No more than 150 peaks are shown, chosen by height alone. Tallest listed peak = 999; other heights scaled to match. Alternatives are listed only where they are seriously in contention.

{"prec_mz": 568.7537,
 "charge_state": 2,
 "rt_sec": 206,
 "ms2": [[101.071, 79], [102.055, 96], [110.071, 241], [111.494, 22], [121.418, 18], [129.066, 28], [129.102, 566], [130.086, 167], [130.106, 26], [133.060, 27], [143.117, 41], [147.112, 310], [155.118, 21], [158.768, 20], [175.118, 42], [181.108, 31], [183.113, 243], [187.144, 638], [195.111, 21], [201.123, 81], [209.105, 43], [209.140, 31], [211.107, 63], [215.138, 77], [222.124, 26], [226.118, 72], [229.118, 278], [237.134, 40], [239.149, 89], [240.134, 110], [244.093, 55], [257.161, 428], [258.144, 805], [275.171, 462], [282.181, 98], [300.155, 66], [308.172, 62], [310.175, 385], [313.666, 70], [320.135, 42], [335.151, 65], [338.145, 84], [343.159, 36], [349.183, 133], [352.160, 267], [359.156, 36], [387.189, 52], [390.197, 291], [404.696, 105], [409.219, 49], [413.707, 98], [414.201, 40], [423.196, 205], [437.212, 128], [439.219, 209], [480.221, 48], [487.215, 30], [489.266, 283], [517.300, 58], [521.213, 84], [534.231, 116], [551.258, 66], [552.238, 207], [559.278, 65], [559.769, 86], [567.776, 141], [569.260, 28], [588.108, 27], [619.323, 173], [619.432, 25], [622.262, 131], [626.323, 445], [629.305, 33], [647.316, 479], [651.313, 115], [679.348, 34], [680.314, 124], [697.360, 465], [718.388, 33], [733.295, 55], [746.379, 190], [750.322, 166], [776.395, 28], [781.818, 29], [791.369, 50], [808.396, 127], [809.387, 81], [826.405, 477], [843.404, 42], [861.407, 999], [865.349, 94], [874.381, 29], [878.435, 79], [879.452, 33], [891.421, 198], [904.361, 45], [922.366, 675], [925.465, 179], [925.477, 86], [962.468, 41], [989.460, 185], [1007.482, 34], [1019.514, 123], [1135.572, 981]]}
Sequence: TLGDQTGEC(cam)R 90%
Intensity explained: 14%
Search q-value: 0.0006
Observed mass: 1135.493 Da
Fragment assignments:
101.071 → imm Q
102.055 → imm E
175.118 → y1
187.144 → a2
215.138 → b2
335.151 → y2
387.189 → b4
521.213 → y4
622.262 → y5
733.295 → y6-NH3
750.322 → y6
865.349 → y7
904.361 → y8-H2O
922.366 → y8

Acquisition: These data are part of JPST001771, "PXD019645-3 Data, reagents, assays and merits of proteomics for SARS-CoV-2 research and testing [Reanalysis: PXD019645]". The sample: material: cells. Protein cleavage by trypsin. Instrument: Orbitrap Fusion Lumos.